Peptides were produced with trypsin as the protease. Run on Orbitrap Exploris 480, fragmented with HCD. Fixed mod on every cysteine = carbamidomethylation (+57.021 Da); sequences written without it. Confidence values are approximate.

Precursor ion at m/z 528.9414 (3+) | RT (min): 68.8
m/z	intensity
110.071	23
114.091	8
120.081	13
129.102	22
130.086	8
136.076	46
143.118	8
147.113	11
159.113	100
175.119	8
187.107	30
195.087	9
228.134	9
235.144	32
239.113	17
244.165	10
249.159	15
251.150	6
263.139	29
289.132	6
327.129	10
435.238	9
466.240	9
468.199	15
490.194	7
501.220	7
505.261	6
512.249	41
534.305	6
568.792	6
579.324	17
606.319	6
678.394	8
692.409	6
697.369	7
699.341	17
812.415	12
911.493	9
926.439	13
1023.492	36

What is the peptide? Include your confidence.
SVVYLPNDYVCKK
Certainty: almost certain
Could also be: none

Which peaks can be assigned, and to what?
147.113 y1; 435.238 y3; 534.305 y4; 697.369 y5; 926.439 y7; 1023.492 y8; 512.249 y8^2+; 568.792 y9^2+; 187.107 b2; 129.102 y1-H2O; 130.086 y1-NH3; 159.113 a2; 235.144 int VY-CO; 263.139 int VY; 289.132 int CK; 327.129 int PND; 490.194 int PNDY; 136.076 imm Y

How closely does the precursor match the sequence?
The theoretical value, m/z 528.9412, yields a relative error of +0.4 ppm.

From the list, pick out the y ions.
y1, y3, y4, y5, y7, y8 and y9.

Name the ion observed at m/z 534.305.
The signal at m/z 534.305 is annotated y4: the last 4 residues (VCKK), charge 1+.

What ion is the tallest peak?
You are looking at a2 at m/z 159.113, which corresponds to the first 2 residues (SV), charge 1+, minus CO.